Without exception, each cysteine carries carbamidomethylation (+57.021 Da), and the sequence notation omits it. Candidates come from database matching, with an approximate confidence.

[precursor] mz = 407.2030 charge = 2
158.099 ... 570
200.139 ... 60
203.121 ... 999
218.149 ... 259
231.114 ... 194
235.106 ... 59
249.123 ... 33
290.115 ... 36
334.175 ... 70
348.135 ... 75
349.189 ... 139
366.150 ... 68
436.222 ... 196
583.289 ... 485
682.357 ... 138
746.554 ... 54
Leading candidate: MVFSMAK (99%)
Molecular formula: C36H60N8O9S2
Monoisotopic mass: 812.3925 Da
Share of listed intensity explained: 81%
Cleavages seen: 5 of 6
Matched peaks: 218.149 = y2; 349.189 = y3; 436.222 = y4; 583.289 = y5; 682.357 = y6; 231.114 = b2; 200.139 = y2-18; 203.121 = a2; 235.106 = internal FS; 290.115 = internal SMA; 334.175 = internal VFS; 348.135 = internal FSM-18; 366.150 = internal FSM

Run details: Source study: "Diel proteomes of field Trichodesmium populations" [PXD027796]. Recorded for this sample: organism: Trichodesmium; material: colonies of mixed morphology; setting: open ocean surface, subtropical Atlantic; extract: SDS protein extract, tryptic digest. The peptides result from digestion with trypsin. Measurements were performed with Q Exactive HF as the instrument.